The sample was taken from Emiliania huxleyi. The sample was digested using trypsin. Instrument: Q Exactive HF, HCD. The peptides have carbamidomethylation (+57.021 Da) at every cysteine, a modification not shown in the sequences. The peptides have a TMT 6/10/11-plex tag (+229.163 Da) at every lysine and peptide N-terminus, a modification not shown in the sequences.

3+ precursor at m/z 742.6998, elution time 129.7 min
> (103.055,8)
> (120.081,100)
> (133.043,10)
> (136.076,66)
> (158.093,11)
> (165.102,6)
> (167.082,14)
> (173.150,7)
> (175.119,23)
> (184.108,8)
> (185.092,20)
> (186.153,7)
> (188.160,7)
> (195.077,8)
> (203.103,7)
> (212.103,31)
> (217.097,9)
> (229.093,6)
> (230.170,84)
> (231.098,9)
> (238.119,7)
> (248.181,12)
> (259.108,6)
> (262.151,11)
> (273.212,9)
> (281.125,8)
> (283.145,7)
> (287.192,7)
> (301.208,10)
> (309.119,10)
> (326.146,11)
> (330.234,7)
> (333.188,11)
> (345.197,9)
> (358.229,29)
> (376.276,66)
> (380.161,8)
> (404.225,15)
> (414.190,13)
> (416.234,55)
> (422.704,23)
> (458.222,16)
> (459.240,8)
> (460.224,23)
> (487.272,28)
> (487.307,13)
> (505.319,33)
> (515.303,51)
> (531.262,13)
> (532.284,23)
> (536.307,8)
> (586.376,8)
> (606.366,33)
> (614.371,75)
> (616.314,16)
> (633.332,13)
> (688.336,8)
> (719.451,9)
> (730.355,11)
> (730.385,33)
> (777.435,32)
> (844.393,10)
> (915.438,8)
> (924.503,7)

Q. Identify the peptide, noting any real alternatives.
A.
1) ADVVYFCSPNNPTGAAASR: confident

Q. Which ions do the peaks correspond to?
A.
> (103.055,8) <unknown>
> (120.081,100) <imm. F>
> (133.043,10) <imm. C(cam)>
> (136.076,66) <imm. Y>
> (158.093,11) <y1-NH3>
> (165.102,6) <unknown>
> (167.082,14) <int(SP-H2O)>
> (173.150,7) <unknown>
> (175.119,23) <y1>
> (184.108,8) <int(PN-CO)>
> (185.092,20) <int(SP)>
> (186.153,7) <unknown>
> (188.160,7) <unknown>
> (195.077,8) <unknown>
> (203.103,7) <unknown>
> (212.103,31) <int(PN)>
> (217.097,9) <unknown>
> (229.093,6) <int(NN)>
> (230.170,84) <whole tag>
> (231.098,9) <unknown>
> (238.119,7) <unknown>
> (248.181,12) <unknown>
> (259.108,6) <unknown>
> (262.151,11) <y2>
> (273.212,9) <a1>
> (281.125,8) <unknown>
> (283.145,7) <unknown>
> (287.192,7) <unknown>
> (301.208,10) <b1>
> (309.119,10) <unknown>
> (326.146,11) <int(PNN)>
> (330.234,7) <unknown>
> (333.188,11) <y3>
> (345.197,9) <unknown>
> (358.229,29) <unknown>
> (376.276,66) <unknown>
> (380.161,8) <unknown>
> (404.225,15) <y4>
> (414.190,13) <unknown>
> (416.234,55) <b2>
> (422.704,23) <unknown>
> (458.222,16) <unknown>
> (459.240,8) <unknown>
> (460.224,23) <unknown>
> (487.272,28) <unknown>
> (487.307,13) <a3>
> (505.319,33) <unknown>
> (515.303,51) <b3>
> (531.262,13) <unknown>
> (532.284,23) <y6>
> (536.307,8) <unknown>
> (586.376,8) <a4>
> (606.366,33) <unknown>
> (614.371,75) <b4>
> (616.314,16) <unknown>
> (633.332,13) <y7>
> (688.336,8) <unknown>
> (719.451,9) <unknown>
> (730.355,11) <unknown>
> (730.385,33) <y8>
> (777.435,32) <b5>
> (844.393,10) <unknown>
> (915.438,8) <unknown>
> (924.503,7) <b6>

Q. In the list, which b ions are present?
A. b1, b2, b3, b4, b5 and b6.

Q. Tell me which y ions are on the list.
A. y1, y2, y3, y4, y6, y7 and y8.

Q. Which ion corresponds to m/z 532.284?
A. The peak at m/z 532.284 comes from y6, that is, the last 6 residues (GAAASR), charge 1+.